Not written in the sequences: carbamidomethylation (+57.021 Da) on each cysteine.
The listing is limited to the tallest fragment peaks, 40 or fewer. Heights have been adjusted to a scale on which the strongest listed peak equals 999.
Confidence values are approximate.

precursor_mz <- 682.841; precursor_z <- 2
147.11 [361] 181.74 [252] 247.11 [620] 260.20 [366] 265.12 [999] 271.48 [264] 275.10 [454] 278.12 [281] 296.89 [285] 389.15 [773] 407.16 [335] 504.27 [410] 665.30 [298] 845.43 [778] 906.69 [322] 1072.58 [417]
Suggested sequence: EYNINNLEDLK (secure, 99%)
PTMs: none
Molecular formula: C59H93N15O22
Calculated mass: 1363.6620 Da
Intensity explained: 72%
Bonds covered: 6 of 10
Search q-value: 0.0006
Measured neutral mass: 1363.667 Da
Stretches of unproven order: E1-Y2, N5-L7, E8-D9
Matched peaks: y1 147.11; y2 260.20; y4 504.27; y7 845.43; y9 1072.58; b3 407.16; b2-H2O 275.10; b3-H2O 389.15; a2 265.12; internal YN 278.12

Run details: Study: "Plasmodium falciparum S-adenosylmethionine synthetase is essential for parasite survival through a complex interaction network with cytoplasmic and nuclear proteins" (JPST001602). Cleaved with trypsin. The data were collected using HCD fragmentation.